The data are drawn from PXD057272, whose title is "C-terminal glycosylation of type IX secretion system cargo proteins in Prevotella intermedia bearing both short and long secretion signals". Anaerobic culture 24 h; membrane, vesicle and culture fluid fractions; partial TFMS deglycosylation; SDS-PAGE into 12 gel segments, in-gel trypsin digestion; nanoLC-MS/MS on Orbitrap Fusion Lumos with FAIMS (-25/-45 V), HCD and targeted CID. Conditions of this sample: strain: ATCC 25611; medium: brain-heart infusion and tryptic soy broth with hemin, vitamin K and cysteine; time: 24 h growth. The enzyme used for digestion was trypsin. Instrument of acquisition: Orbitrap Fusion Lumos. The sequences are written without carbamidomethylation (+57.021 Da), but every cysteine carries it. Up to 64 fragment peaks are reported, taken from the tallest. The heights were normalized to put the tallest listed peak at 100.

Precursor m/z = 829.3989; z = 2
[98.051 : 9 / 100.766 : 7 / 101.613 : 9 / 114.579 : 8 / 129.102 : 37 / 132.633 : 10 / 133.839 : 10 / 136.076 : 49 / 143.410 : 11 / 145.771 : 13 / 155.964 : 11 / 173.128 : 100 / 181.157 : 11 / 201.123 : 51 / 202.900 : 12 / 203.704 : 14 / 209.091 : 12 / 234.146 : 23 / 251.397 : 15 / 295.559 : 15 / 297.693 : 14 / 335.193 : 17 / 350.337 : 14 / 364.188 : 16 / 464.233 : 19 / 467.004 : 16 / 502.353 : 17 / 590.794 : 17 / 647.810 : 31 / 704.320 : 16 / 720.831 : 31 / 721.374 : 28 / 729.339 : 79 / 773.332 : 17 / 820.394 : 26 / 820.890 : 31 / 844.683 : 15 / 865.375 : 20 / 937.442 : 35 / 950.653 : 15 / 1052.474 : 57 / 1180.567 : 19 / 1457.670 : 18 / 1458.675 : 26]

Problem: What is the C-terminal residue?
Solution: That is lysine (K).

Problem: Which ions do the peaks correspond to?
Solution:
- y2, 234.146
- y3, 335.193
- y4, 464.233
- y6, 721.374
- y9, 1052.474
- y10, 1180.567
- y10 2+, 590.794
- y11 2+, 647.810
- y12, 1457.670
- y12 2+, 729.339
- b2, 201.123
- b3, 364.188
- b8, 937.442
- y1-H2O, 129.102
- y12-NH3 2+, 720.831
- b6-NH3, 704.320
- a2, 173.128
- precursor-H2O 2+, 820.394
- precursor-NH3 2+, 820.890
- immonium Y, 136.076
- y12 M+1, 1458.675

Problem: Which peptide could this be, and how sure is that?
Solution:
* TVYNKN[Deamidated]TDKEETSK (prob. 0.99)

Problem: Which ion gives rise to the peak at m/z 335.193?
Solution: The ion observed at m/z 335.193 is y3. It represents the last 3 residues (TSK), charge 1+.